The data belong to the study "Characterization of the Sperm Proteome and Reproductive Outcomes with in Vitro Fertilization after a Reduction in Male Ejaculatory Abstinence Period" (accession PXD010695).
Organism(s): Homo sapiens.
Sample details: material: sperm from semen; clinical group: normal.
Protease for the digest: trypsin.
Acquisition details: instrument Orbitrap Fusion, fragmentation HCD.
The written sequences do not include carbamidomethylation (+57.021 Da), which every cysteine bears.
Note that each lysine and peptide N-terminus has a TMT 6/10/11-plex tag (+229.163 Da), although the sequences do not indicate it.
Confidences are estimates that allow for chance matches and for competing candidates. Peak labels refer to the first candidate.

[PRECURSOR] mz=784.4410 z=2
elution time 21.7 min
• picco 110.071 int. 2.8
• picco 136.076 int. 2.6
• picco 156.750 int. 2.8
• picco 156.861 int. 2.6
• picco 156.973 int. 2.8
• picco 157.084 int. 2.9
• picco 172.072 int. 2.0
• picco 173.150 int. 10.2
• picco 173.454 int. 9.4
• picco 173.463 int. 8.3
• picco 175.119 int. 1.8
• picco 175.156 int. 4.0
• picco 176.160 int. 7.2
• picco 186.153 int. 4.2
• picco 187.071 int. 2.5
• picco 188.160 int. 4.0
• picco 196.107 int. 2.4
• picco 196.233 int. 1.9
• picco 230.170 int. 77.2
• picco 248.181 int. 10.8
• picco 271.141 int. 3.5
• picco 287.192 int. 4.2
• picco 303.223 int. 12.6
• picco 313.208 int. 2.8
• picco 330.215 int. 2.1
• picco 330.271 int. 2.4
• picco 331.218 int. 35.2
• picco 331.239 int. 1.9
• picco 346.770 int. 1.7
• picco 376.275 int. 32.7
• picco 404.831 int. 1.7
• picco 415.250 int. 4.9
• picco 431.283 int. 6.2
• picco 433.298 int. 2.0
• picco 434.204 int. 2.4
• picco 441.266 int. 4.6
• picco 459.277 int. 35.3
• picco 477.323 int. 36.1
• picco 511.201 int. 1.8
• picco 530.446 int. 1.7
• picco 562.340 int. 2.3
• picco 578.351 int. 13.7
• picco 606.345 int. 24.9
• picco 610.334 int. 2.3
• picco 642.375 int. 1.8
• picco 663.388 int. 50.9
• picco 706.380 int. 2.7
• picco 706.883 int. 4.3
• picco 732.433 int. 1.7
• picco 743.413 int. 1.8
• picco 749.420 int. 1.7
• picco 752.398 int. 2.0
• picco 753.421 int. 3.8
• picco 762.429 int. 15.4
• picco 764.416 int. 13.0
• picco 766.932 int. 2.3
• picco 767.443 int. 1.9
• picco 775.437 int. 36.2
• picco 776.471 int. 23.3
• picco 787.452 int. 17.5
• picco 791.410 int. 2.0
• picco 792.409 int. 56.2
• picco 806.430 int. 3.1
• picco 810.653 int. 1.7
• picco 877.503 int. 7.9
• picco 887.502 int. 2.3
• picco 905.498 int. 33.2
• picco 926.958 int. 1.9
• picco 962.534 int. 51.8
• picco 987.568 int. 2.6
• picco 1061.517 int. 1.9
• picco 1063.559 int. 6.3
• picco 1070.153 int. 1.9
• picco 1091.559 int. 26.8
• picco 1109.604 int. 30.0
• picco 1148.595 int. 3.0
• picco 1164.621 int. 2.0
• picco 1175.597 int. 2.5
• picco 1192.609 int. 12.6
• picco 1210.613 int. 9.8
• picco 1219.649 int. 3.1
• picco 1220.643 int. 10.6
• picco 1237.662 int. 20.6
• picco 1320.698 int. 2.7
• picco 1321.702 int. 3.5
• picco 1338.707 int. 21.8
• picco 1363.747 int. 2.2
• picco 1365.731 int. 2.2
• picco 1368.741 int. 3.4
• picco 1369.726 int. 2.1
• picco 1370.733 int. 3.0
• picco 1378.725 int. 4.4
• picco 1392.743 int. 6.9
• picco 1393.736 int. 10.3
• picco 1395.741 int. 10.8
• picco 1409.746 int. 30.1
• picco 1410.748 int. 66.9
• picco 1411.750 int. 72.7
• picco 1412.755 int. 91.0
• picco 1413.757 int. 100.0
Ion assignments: 230.170 is tag ion; 792.409 is b5+; 663.388 is y4+; 775.437 is precursor-H2O++; 477.323 is y2+; 459.277 is b2+; 331.218 is b1+; 905.498 is b6+; 376.275 is y1+; 1109.604 is y8+; 1091.559 is b8+; 606.345 is b3+; 776.471 is y5+; 1237.662 is y9+; 578.351 is a3+; 764.416 is a5+; 1192.609 is b9+; 303.223 is a1+; 1220.643 is y9-NH3+; 877.503 is a6+; 1063.559 is a8+; 431.283 is a2+; 441.266 is b2-H2O+; 1219.649 is y9-H2O+; 187.071 is GE internal; 887.502 is y6-H2O+; 610.334 is y9-H2O++
Call: TQFGEIGETK
Chance of being right: 99%
Calculated mass: 1566.8659 Da
Intensity explained: 47%
Organism: Homo sapiens
Measured neutral mass: 1566.867 Da